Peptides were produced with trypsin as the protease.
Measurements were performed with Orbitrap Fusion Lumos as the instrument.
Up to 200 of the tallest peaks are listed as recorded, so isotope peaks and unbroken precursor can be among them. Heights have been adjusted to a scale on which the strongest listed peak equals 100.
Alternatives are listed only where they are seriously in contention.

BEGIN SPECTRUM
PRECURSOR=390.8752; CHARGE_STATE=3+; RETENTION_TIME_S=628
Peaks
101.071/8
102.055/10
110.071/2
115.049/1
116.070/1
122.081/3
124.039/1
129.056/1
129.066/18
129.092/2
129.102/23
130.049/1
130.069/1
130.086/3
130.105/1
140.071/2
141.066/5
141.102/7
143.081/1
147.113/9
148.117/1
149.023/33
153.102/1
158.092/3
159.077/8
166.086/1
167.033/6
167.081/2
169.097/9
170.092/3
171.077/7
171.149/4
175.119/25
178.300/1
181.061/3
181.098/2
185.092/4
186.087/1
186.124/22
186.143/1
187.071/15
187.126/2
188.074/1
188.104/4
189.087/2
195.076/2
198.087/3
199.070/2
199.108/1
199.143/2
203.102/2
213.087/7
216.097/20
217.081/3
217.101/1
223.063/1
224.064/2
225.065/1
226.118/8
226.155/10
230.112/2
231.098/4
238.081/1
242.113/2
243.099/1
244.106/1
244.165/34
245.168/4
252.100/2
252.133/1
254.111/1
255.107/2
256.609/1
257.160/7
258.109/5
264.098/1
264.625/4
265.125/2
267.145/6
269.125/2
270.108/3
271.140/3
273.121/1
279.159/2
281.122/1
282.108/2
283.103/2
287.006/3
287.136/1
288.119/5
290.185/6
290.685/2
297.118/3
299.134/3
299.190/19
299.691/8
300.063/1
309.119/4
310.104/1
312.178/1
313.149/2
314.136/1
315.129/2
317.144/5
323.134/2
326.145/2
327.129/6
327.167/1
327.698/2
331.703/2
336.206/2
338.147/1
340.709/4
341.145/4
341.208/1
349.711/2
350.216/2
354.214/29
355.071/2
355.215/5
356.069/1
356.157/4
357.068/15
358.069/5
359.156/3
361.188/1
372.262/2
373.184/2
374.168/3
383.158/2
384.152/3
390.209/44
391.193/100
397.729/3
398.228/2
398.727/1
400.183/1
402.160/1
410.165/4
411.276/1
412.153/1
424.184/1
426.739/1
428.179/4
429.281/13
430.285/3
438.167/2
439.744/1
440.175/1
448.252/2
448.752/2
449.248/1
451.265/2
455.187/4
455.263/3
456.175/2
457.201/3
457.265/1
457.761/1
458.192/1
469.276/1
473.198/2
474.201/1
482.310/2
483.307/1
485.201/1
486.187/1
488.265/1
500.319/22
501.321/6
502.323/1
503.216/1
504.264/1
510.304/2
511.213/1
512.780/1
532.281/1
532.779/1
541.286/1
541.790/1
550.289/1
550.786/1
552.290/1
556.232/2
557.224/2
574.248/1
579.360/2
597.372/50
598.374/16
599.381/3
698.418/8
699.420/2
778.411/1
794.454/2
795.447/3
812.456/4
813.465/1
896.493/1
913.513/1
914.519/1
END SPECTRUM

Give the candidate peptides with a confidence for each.
1. AGETNTPAGKPK, probability 99%

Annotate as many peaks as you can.
597.372  y6
244.165  y2
354.214  int(PAGK)
129.102  y1-H2O
500.319  y5
299.190  y6^2
129.066  b2
598.374  y6 iso1
429.281  y4
102.055  immonium E
226.155  y2-H2O
147.113  y1
226.118  int(PAG)
101.071  a2
698.418  y7
299.691  y6^2 iso1
257.160  int(AGK)
501.321  y5 iso1
355.215  int(PAGK) iso1
258.109  b3
317.144  int(TNT)
288.119  int(GET)
340.709  y7-H2O^2
455.187  b5-H2O
245.168  y2 iso1
341.145  b4-H2O
812.456  y8
270.108  int(GET-H2O)
299.134  int(TNT-H2O)
599.381  y6 iso2
359.156  b4
397.729  y8-H2O^2
430.285  y4 iso1
130.086  y1-NH3
794.454  y8-H2O
473.198  b5
398.228  y8-H2O^2 iso1
699.420  y7 iso1
349.711  y7^2
557.224  b6-NH3
350.216  y7^2 iso1
456.175  b5-NH3
556.232  b6-H2O
448.252  y9-H2O^2
451.265  int(PAGKP)
230.112  a3
372.262  y3
313.149  int(NTP)
541.790  y11-H2O^2 iso1
813.465  y8 iso1
896.493  y9-NH3
914.519  y9 iso1
502.323  y5 iso2
913.513  y9
541.286  y11-H2O^2
550.786  y11^2 iso1
398.727  y8-H2O^2 iso2
512.780  y10-H2O^2
574.248  b6
341.208  y7-H2O^2 iso1
474.201  b5 iso1
402.160  int(GETN)
148.117  y1 iso1
327.167  int(TPAG)
550.289  y11^2

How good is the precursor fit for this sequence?
Computed m/z 390.8753, giving -0.2 ppm error.

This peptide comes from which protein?
Uncharacterized protein CXorf51A (CXorf51A, A0A1B0GTR3), residues 64 to 75.

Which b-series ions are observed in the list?
b2, b3, b4, b5 and b6.

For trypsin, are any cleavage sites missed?
The peptide contains none.